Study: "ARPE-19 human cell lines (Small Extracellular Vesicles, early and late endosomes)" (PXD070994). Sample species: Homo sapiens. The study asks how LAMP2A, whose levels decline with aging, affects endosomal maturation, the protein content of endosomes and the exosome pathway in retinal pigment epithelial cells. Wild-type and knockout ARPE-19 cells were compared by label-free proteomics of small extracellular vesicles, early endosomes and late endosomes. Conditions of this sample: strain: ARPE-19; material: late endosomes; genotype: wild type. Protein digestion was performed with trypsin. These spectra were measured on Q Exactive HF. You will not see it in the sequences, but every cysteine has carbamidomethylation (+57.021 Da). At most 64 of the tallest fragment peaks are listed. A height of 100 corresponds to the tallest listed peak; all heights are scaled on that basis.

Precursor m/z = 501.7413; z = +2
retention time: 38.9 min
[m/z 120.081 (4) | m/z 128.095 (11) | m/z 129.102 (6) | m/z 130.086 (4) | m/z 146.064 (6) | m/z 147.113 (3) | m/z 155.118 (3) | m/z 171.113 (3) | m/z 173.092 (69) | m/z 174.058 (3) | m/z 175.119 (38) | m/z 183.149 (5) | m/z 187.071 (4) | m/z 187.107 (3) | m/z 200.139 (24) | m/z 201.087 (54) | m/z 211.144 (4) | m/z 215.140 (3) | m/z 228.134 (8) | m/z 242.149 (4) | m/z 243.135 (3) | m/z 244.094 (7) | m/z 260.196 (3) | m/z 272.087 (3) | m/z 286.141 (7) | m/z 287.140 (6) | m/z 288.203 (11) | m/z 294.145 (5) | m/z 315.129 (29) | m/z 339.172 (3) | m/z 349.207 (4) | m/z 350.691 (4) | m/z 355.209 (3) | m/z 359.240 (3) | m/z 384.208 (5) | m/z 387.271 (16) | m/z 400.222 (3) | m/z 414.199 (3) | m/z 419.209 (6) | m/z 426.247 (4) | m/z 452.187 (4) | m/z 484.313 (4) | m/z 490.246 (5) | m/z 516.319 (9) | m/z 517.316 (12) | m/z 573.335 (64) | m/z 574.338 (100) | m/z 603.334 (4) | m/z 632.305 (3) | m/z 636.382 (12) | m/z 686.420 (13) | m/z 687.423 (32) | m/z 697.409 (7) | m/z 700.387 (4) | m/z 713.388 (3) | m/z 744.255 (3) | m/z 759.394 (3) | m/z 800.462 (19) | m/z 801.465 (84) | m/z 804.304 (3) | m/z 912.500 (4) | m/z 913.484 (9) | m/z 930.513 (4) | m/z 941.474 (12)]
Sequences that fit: {"[Acetyl]-MEPLAPM[Oxidation]R": "90%"}
Molecular formula: C42H71N11O13S2 | Matched intensity: 11% | Bonds covered: 6 of 7 | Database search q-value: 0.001 | From protein: Transmembrane protein 181 (TMEM181, Q9P2C4) | Residues: 1-8 | Observed mass: 1001.468 Da
Marked peaks:
y1 +R	175.119
y3 +PM[Oxidation]	419.209
y4 +A	490.246
y5 +L	603.334
y6 +P	700.387
y6++	350.691
b1 +[Acetyl]-M	174.058
y3-CH4SO	355.209
y4-CH4SO	426.247
y6-CH4SO	636.382
a1	146.064
Further peaks fit a co-eluting peptide: AENLGEVLR/2 at m/z 500.77, with b2 201.087, y2 288.203, b3 315.129, y3 387.271, y4 516.319, y5 573.335, y6 686.420, y7 800.462